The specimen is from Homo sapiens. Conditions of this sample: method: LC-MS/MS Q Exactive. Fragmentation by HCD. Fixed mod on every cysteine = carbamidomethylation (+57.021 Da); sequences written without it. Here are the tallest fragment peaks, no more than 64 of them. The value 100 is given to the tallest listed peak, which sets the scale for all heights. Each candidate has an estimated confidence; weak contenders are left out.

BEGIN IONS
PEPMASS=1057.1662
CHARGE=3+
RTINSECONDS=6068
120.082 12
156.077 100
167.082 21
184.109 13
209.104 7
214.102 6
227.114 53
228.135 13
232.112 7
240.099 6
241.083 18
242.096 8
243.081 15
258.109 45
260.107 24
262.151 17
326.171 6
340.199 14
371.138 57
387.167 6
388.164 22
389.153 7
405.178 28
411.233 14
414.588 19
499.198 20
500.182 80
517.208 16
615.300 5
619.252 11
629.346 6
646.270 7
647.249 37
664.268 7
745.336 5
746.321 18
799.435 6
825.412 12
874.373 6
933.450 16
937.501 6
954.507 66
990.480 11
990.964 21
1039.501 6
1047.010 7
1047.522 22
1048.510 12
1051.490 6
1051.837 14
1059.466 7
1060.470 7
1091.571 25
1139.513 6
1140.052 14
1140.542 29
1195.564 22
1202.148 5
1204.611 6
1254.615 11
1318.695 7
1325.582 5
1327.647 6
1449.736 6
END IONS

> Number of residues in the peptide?
It has 27 residues.

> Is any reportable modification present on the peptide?
The answer is no.

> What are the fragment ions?
120.08 imm. F | 156.08 y1+ | 209.10 y2-H2O+ | 227.11 y2+ | 228.14 internal VQ | 232.11 a2+ | 240.10 internal QE-H2O | 242.10 b2-H2O+ | 243.08 b2-NH3+ | 258.11 internal QE | 260.11 b2+ | 326.17 internal PVE | 340.20 y3+ | 371.14 b3-NH3+ | 387.17 internal QEF-H2O | 388.16 b3+ | 389.15 internal MQE | 405.18 internal QEF | 411.23 y4+ | 499.20 b4-H2O+ | 500.18 b4-NH3+ | 517.21 b4+ | 629.35 y6+ | 646.27 b5-H2O+ | 647.25 b5-NH3+ | 745.34 b6-H2O+ | 746.32 b6-NH3+ | 825.41 y15++ | 874.37 b7-NH3+ | 933.45 y17++ | 954.51 y9+ | 990.48 y18++ | 1047.01 y19++ | 1051.49 prec-NH3+++ | 1059.47 b8-H2O+ | 1060.47 b8-H2O+ iso1 | 1091.57 y10+ | 1140.05 y20++ | 1195.56 y21-NH3++ | 1318.70 y12+ | 1449.74 y13+

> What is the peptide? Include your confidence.
QMQEFVQWLNSEEAMNLHPVEFAALAH [0.99]

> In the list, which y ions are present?
y1, y2, y3, y4, y6, y9, y10, y12, y13, y15, y17, y18, y19 and y20.

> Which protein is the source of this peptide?
Protein adenylyltransferase FICD (FICD, Q9BVA6), residues 330 to 356.